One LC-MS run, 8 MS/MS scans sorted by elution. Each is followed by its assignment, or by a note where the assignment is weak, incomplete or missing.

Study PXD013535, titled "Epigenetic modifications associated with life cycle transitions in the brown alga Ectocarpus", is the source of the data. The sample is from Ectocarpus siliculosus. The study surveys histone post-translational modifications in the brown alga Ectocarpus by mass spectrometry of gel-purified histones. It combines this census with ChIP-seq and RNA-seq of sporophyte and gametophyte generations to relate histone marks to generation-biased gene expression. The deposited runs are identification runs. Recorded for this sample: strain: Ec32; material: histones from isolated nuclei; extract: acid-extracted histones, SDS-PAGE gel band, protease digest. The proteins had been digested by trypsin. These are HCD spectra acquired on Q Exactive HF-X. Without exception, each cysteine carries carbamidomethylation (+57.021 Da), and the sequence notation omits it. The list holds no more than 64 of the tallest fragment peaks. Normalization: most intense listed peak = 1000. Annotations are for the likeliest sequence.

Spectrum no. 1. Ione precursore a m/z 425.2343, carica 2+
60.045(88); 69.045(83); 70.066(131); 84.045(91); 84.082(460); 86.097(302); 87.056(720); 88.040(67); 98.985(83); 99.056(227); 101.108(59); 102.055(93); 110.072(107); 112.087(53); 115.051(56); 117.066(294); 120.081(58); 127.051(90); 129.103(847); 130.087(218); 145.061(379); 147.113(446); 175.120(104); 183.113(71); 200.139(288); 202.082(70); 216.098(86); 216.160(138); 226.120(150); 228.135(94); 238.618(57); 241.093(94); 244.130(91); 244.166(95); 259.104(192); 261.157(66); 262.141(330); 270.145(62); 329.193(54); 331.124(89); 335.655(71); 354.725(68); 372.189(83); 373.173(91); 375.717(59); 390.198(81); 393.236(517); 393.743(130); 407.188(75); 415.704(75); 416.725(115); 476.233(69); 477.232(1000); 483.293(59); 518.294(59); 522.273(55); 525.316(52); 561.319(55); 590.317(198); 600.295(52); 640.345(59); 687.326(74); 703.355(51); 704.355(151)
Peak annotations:
129.10,y1-H2O
87.06,Imm-N
393.24,p-CH4SO²⁺
84.08,Imm-K-NH3
147.11,y1
86.10,Imm-L/I
130.09,y1-NH3
416.73,p-NH3²⁺
244.13,y2-NH3
476.23,b4
261.16,y2
101.11,Imm-K
238.62,b4²⁺
329.19,b3
112.09,Imm-R-NH3
525.32,b5-CH4SO
703.36,b6
Top candidate: RTAM(+15.99)LNK
Certainty: low, 55%
Likely also present: GSNISQDK, charge 2, m/z 424.71; its peaks: b2 145.06, b3 259.10, y2 262.14, b4 372.19, y3 390.20, y4 477.23, y5 590.32, y6 704.36

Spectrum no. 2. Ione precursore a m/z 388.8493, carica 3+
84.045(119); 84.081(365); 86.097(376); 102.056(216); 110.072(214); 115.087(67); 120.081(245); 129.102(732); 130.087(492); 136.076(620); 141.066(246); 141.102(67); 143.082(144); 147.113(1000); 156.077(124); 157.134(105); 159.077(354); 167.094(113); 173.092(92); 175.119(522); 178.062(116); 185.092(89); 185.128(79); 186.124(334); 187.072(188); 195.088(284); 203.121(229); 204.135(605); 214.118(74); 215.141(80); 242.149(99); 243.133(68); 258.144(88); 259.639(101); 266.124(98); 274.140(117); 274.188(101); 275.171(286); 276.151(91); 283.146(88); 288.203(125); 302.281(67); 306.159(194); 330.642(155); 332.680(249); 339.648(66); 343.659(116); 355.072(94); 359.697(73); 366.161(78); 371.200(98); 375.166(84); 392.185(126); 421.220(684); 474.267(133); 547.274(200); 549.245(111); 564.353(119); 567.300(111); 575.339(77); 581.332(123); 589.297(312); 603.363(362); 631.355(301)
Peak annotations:
147.11,y1
129.10,y1-H2O
130.09,y1-NH3
84.08,Imm-K-NH3
102.06,Imm-E
330.64,y6-H2O²⁺
84.05,Imm-E-H2O
167.09,y3²⁺
549.25,y5
266.12,y5-H2O²⁺
276.15,y2
258.14,y2-H2O
375.17,y7²⁺
366.16,y7-H2O²⁺
339.65,y6²⁺
Top candidate: RQMAEESGEK
Certainty: medium, 75%

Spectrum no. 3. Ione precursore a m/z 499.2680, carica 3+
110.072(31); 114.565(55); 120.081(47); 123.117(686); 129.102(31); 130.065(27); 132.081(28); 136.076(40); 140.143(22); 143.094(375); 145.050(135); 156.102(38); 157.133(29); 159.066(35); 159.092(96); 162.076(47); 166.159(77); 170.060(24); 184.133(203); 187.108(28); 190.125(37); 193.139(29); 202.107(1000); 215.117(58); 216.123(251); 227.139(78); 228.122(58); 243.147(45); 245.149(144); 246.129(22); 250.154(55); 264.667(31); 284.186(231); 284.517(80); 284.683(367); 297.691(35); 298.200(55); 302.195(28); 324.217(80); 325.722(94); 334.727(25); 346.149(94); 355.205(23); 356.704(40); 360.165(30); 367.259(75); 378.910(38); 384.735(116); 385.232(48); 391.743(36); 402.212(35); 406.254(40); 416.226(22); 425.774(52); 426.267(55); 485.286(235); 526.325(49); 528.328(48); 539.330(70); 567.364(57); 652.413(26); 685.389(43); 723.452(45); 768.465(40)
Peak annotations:
159.09,Imm-W
539.33,y5
723.45,y7
129.10,y1-H2O
110.07,Imm-H
652.41,y6
355.21,y3
Top candidate: WTDVDGVAILAAHK
Certainty: low, 55%

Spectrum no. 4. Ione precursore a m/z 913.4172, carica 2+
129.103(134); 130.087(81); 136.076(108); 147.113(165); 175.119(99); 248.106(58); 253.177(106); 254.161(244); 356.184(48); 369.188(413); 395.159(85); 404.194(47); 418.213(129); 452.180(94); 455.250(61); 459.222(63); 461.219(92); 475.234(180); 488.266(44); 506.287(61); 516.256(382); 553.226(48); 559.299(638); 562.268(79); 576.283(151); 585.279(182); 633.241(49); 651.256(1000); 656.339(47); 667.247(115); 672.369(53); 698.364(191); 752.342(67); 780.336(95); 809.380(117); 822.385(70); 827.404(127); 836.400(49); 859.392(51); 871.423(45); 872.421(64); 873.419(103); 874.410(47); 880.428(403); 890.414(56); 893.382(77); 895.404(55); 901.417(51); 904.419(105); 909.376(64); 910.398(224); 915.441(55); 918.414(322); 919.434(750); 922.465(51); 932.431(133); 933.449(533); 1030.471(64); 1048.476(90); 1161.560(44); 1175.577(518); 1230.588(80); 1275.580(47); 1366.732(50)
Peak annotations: no ion series assigned
Top candidate: unknown

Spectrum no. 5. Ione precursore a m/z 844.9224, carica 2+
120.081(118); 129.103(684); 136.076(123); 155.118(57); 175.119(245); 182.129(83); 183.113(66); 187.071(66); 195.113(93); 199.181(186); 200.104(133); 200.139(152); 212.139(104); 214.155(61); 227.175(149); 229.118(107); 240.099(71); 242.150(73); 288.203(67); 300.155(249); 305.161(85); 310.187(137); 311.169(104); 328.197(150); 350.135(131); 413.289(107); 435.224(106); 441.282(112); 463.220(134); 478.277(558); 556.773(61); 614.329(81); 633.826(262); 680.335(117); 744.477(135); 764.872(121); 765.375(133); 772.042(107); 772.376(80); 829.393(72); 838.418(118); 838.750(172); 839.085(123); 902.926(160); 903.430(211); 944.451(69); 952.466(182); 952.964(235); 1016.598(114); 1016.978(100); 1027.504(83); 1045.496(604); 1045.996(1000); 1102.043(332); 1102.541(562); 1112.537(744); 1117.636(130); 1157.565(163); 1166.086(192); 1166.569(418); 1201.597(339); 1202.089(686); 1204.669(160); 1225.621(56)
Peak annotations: no ion series assigned
Top candidate: no reliable match

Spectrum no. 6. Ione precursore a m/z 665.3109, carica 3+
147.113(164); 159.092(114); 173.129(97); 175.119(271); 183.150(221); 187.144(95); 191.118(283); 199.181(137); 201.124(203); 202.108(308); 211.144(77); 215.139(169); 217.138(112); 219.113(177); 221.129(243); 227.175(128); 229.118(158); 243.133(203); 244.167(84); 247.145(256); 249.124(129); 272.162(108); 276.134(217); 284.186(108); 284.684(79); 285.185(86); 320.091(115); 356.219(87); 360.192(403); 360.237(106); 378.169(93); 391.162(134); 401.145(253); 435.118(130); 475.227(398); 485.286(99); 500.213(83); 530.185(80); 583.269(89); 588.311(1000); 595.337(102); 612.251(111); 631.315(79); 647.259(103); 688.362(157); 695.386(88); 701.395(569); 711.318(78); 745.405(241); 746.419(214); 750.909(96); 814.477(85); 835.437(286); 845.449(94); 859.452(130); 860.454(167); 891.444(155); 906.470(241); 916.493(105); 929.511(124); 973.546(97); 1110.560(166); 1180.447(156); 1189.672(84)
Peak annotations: no ion series assigned
Top candidate: none found

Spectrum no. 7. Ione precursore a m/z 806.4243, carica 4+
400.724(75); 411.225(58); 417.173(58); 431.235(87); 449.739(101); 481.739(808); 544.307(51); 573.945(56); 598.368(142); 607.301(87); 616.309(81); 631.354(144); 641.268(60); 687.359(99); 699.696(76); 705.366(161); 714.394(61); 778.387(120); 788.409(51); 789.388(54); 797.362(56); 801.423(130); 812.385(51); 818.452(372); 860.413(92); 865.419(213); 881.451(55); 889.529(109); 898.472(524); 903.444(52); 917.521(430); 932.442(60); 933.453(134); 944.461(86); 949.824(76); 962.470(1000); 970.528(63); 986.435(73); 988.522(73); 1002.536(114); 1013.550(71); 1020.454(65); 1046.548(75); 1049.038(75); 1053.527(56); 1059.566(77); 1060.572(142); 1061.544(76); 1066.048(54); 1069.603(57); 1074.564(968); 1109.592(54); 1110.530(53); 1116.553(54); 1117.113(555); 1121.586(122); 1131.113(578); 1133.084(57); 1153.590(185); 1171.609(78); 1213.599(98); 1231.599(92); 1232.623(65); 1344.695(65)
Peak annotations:
962.47,y8
1074.56,b19²⁺
481.74,y8²⁺
1131.11,b20²⁺
898.47,y8-CH4SO
917.52,b8
818.45,b7
865.42,y7
1153.59,y20²⁺
705.37,b6
631.35,y5
801.42,b7-NH3
1121.59,y20-CH4SO²⁺
778.39,y6
1002.54,b17²⁺
889.53,a8
449.74,y8-CH4SO²⁺
687.36,b6-H2O
431.24,y3
944.46,y8-H2O
400.72,b7-H2O²⁺
1344.70,y24-H2O²⁺
714.39,y6-CH4SO
1066.05,b19-NH3²⁺
Top candidate: RVNFSTLVPPYRPFLSESGLPSM(+15.99)SLQQR
Certainty: fairly high, 90%
Calculated monoisotopic mass: 3221.6656 Da; Species: Ectocarpus siliculosus

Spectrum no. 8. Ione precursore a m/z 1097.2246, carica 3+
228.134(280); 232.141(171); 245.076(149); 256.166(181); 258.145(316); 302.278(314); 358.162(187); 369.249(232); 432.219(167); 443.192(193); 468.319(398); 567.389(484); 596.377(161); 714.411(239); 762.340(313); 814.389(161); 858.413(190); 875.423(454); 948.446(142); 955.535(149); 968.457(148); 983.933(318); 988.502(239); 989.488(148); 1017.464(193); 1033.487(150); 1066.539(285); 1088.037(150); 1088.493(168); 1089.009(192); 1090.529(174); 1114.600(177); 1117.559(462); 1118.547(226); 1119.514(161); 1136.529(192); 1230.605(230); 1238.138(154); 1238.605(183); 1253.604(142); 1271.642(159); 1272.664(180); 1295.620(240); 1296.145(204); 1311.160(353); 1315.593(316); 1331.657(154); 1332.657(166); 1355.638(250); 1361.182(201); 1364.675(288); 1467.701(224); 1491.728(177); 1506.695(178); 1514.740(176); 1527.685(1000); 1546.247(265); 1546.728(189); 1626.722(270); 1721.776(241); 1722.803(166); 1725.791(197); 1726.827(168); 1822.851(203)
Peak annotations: no ion series assigned
Top candidate: no peptide assigned